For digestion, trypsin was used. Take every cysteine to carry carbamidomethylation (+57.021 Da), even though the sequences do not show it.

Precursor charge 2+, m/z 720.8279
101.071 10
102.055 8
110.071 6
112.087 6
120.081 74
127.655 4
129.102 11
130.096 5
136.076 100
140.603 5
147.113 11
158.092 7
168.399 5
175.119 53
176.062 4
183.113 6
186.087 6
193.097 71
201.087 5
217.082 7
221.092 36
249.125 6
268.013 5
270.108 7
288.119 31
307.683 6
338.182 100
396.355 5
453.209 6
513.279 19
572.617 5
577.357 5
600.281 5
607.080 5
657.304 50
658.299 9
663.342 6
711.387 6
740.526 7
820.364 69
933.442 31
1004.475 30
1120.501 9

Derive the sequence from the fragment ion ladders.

Given a precursor m/z of 720.8279 and a charge of 2+, the neutral mass equals 1439.641 Da.

Starting from water plus a proton (19.018), the y series reads from the C-terminus:
y1 175.119: +156.101 = R
y2 338.182: +163.063 = Y
y3 453.209: +115.027 = D
y4 600.281: +147.072 = F
y5 657.304: +57.023 = G
y6 820.364: +163.060 = Y
y7 933.442: +113.078 = L/I
y8 1004.475: +71.033 = A
The gap from the last y ion to the whole peptide (MH+) is 436.17, which corresponds to residues left unassigned

From these steps alone: <gap 436.17>ALYGFDYR. Leu and Ile weigh the same, so both are written L.

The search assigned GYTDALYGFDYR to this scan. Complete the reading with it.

The gap of 436.17 is GYTD, calculated 436.159.
Total: 1439.636 Da calculated, 1439.641 Da from the precursor.

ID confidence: high
Peak identities: y2 at 338.182, imm Y at 136.076, imm F at 120.081, a2 at 193.097, y6 at 820.364, y1 at 175.119, y5 at 657.304, b2 at 221.092, int TDA at 288.119, y7 at 933.442, y8 at 1004.475, int TDA-H2O at 270.108, y1-NH3 at 158.092, int TD at 217.082, y3 at 453.209, imm R-NH3 at 112.087, y4 at 600.281